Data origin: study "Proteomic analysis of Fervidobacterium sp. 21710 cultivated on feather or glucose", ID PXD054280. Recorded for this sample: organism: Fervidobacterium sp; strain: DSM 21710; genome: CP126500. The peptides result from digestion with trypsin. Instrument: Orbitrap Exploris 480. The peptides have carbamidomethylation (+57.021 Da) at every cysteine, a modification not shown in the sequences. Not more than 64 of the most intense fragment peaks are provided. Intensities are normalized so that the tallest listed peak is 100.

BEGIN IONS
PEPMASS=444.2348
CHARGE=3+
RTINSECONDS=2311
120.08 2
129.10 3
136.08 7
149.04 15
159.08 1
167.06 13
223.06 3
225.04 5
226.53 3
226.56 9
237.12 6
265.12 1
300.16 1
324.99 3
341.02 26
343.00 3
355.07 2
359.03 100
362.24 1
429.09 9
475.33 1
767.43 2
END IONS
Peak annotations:
imm. Y: 136.08
a2: 237.12
y1-H2O: 129.10
y6: 767.43
y4: 475.33
y3: 362.24
b2: 265.12
Likeliest peptide: TYGEIYELSKK, probability 0.90
Cleavages seen: 4 of 10 | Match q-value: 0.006